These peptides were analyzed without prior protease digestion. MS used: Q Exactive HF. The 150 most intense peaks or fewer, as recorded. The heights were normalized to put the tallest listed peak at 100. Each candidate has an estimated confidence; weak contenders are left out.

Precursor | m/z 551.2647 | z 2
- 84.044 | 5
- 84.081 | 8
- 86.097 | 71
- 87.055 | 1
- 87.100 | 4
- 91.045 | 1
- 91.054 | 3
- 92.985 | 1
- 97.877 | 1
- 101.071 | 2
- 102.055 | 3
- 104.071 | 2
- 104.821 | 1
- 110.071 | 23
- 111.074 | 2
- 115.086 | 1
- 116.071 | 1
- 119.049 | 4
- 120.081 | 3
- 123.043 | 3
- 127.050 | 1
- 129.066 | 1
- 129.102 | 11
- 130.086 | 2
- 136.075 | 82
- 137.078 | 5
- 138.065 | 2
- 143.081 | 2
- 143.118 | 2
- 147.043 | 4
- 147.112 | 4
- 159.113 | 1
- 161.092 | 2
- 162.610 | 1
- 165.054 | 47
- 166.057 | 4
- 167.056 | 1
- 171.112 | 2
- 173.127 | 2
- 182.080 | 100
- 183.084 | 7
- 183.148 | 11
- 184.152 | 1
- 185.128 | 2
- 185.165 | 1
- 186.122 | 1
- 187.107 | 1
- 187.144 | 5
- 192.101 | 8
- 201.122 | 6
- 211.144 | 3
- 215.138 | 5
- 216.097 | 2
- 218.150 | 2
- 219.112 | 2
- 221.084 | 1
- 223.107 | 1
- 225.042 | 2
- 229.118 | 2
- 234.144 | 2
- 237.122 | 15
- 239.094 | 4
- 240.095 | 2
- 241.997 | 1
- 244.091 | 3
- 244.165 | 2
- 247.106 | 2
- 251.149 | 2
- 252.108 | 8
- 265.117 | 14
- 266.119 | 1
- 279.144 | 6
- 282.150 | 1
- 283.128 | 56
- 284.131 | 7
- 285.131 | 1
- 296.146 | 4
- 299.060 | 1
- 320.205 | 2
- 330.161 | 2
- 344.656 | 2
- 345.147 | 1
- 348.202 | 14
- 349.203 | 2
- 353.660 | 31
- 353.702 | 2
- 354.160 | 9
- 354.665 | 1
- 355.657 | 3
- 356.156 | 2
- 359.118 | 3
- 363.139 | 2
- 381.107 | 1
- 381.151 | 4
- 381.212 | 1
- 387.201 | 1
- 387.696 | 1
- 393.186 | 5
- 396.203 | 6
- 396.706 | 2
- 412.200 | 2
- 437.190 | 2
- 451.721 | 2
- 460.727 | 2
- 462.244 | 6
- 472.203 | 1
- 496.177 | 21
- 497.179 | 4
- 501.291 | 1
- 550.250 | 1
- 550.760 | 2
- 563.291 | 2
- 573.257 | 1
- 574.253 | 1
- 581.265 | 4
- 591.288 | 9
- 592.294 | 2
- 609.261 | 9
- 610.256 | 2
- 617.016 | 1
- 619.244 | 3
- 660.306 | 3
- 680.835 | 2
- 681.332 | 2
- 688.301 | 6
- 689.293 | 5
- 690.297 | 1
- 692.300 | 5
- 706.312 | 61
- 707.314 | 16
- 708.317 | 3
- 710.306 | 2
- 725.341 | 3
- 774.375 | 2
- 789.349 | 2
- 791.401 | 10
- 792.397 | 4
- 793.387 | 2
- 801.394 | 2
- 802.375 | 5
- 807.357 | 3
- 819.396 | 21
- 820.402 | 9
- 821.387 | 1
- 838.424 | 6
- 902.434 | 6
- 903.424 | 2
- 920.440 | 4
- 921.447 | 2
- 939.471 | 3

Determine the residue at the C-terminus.
Y (tyrosine).

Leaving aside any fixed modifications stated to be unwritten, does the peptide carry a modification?
Modifications to report: none.

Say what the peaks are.
182.080 is y1 +Y, 283.128 is y2 +T, 211.144 is b2 +PI, 348.202 is b3 +H, 462.244 is b4 +N, 591.288 is b5 +E, 296.146 is b5²⁺, 706.312 is b6 +D, 353.660 is b6²⁺, 819.396 is b7 +I, 920.440 is b8 +T, 460.727 is b8²⁺, 265.117 is y2-H2O, 437.190 is y7-H2O²⁺, 688.301 is b6-H2O, 344.656 is b6-H2O²⁺, 345.147 is b6-NH3²⁺, 802.375 is b7-NH3, 902.434 is b8-H2O, 903.424 is b8-NH3, 451.721 is b8-H2O²⁺, 183.148 is a2, 320.205 is a3, 563.291 is a5, 791.401 is a7, 187.144 is internal IT-CO, 201.122 is internal DI-CO, 215.138 is internal IT, 216.097 is internal NE-CO, 229.118 is internal DI, 244.091 is internal NE, 251.149 is internal IH, 252.108 is internal HN, 330.161 is internal DIT, 359.118 is internal NED, 363.139 is internal HNE-H2O, 381.151 is internal HNE, 472.203 is internal NEDI, 496.177 is internal HNED, 84.044 is immonium E-H2O, 86.097 is immonium L/I, 87.055 is immonium N, 102.055 is immonium E, 110.071 is immonium H, 136.075 is immonium Y, 87.100 is immonium L/I isotope, 111.074 is immonium H isotope, 137.078 is immonium Y isotope, 183.084 is y1 isotope, 184.152 is a2 isotope, 266.119 is y2-H2O isotope, 284.131 is y2 isotope, 285.131 is y2 2nd isotope, 349.203 is b3 isotope, 354.160 is b6²⁺ isotope, 354.665 is b6²⁺ 2nd isotope, 497.179 is internal HNED isotope, 592.294 is b5 isotope, 689.293 is b6-H2O isotope, 690.297 is b6-H2O 2nd isotope, 707.314 is b6 isotope, 708.317 is b6 2nd isotope, 792.397 is a7 isotope, 793.387 is a7 2nd isotope, 820.402 is b7 isotope, 921.447 is b8 isotope

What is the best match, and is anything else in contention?
PIHNEDITY (confidence 0.99)

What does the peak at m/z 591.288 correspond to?
The m/z 591.288 peak is b5, meaning the first 5 residues (PIHNE), charge 1+.

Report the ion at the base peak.
The peak at m/z 182.080 comes from y1, that is, the last residue (Y), charge 1+.

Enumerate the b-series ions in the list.
b2, b3, b4, b5, b6, b7 and b8.

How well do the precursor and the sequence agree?
theoretical_mz=551.2642; error=+0.9 ppm.